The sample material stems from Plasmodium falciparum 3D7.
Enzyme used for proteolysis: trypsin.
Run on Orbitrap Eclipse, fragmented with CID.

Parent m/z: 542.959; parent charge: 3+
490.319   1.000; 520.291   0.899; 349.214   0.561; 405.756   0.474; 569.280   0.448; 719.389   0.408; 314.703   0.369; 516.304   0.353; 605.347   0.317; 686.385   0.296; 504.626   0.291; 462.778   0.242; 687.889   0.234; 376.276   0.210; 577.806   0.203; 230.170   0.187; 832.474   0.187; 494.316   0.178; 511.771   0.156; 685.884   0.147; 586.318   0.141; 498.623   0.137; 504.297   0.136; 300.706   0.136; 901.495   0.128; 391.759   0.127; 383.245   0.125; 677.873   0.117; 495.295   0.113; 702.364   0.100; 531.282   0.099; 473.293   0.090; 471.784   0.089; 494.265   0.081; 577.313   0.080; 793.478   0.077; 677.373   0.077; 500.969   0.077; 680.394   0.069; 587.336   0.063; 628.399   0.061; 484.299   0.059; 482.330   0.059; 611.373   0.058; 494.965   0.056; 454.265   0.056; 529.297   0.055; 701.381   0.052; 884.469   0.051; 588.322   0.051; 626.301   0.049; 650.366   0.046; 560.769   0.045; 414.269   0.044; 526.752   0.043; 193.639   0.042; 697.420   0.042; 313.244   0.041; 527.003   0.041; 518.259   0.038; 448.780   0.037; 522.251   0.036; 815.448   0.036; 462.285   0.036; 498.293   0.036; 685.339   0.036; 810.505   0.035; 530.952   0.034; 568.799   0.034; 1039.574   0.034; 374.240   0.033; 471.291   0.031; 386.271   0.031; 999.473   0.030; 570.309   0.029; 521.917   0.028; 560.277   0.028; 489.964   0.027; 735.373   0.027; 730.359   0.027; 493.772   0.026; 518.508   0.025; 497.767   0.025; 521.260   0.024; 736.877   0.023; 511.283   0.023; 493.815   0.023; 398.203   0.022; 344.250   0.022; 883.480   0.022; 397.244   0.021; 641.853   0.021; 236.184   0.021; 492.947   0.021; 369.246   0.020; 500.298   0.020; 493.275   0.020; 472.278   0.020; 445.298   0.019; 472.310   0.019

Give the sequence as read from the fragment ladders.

Converting the precursor at m/z 542.959 (3+) to neutral mass gives 1625.855 Da.

Take water plus a proton (19.018) as the start and read the y series from the C-terminus:
y1 376.276: +357.258 = K(+229.16)
y2 490.319: +114.043 = N
y3 605.347: +115.028 = D
y4 719.389: +114.042 = N
y5 832.474: +113.085 = L/I
y6 999.473: +166.999 = S(+79.97)
From the last y ion to the whole peptide (MH+): 627.39 = a gap (residues unknown)

b ladder (N-terminus first), start = proton (1.007):
b1 386.271: +385.264 = R with the terminal +229.16
b3 628.399: +242.128 = perhaps E + L/I (order unknown)

The steps fix [TMT6plex]-R{242.128}S[Phospho]LNDNK[TMT6plex], where a mass stands for residues that they leave open. Mass does not tell L from I, so L stands for either.

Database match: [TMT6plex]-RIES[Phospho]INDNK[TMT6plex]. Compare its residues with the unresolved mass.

The gap of 242.128 is IE, calculated 242.127.
The whole peptide comes to 1625.854 Da, against 1625.855 measured.

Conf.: 99%
Marked peaks: 490.32 y2, 520.29 b7-H3PO4 2+, 349.21 b4-H3PO4 2+, 405.76 b5-H3PO4 2+, 569.28 b7 2+, 719.39 y4, 314.70 b3 2+, 605.35 y3, 462.78 b6-H3PO4 2+, 376.28 y1, 230.17 tag ion, 832.47 y5, 511.77 b6 2+, 901.50 y6-H3PO4, 702.36 y4-NH3, 473.29 y2-NH3, 577.31 b8-H3PO4 2+, 587.34 y3-H2O, 628.40 b3, 482.33 b2-NH3, 611.37 b3-NH3, 701.38 y4-H2O, 588.32 y3-NH3, 626.30 b8 2+, 560.77 b7-NH3 2+, 193.64 b1 2+, 697.42 b4-H3PO4, 815.45 y5-NH3, 810.51 b5-H3PO4, 1039.57 b7-H3PO4, 386.27 b1, 999.47 y6, 560.28 b7-H2O 2+, 398.20 b4 2+, 472.31 y2-H2O